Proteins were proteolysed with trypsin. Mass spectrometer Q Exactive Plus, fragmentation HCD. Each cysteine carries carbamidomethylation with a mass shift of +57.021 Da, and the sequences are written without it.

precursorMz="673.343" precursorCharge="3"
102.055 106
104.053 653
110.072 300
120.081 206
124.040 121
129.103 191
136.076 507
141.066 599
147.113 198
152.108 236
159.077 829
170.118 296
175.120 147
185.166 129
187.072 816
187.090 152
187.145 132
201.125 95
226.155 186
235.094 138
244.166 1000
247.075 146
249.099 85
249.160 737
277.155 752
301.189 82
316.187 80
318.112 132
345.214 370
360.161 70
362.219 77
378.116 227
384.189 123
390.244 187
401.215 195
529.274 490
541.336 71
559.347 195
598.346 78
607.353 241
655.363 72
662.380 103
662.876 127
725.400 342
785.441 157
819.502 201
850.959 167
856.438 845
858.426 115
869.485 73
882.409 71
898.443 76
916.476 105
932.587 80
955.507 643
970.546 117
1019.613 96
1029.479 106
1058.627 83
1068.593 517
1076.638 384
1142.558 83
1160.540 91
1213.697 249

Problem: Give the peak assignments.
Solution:
147.113: y1 +K
244.166: y2 +P
345.214: y3 +T
559.347: y4 +K[hydroxyisobutyryl]
819.502: y6 +FL
932.587: y7 +L
1019.613: y8 +S
1076.638: y9 +G
1213.697: y10 +H
607.353: y10 2+
785.441: y13 2+ +DLQ
850.959: y14 2+ +M
916.476: y15 2+ +M
187.072: b2 +GE
318.112: b3 +M
129.103: y1-H2O
226.155: y2-H2O
541.336: y4-H2O
1058.627: y9-H2O
598.346: y10-H2O 2+
662.380: y11-H2O 2+
159.077: a2
201.125: int. SL
247.075: int. MD
316.187: int. K[hydroxyisobutyryl]T
360.161: int. MDL
378.116: int. MMD
102.055: imm(E)
104.053: imm(M)
110.072: imm(H)
120.081: imm(F)
662.876: y11-H2O 2+ isotope

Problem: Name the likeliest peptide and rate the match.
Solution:
- GEMMDLQHGSLFLK[hydroxyisobutyryl]TPK	fairly high, 90%